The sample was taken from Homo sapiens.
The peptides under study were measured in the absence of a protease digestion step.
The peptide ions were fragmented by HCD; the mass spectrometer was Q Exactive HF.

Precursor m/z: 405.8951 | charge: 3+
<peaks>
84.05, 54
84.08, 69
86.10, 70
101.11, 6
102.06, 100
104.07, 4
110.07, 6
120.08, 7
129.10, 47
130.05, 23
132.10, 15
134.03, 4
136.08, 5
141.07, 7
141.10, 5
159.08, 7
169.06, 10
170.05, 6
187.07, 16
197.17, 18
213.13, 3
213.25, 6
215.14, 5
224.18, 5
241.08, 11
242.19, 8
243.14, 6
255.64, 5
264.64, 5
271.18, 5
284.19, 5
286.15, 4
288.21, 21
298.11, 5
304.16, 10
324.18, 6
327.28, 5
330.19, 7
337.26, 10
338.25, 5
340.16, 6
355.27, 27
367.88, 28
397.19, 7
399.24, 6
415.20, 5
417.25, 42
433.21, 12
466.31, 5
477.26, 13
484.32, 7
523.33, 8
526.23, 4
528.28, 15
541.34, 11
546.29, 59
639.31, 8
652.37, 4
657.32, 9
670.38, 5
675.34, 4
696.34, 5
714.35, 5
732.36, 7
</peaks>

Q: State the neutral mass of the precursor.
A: The m/z less the proton mass (1.00728), all multiplied by 3, is 1214.663 Da.

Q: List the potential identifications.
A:
* KLLEGEEERL: firm

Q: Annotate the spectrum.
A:
102.06	immonium E
86.10	immonium L/I
84.08	immonium K-NH3
546.29	y4
84.05	immonium E-H2O
417.25	y3
355.27	b3
288.21	y2
132.10	y1
528.28	y4-H2O
541.34	b5
337.26	b3-H2O
657.32	y5-H2O
242.19	b2
523.33	b5-H2O
397.19	internal EER-H2O
484.32	b4
732.36	y6
101.11	a1
399.24	y3-H2O
415.20	internal EER
264.64	y4-H2O++
224.18	b2-H2O
327.28	a3
670.38	b6
338.25	b3-NH3
466.31	b4-H2O
714.35	y6-H2O
675.34	y5
652.37	b6-H2O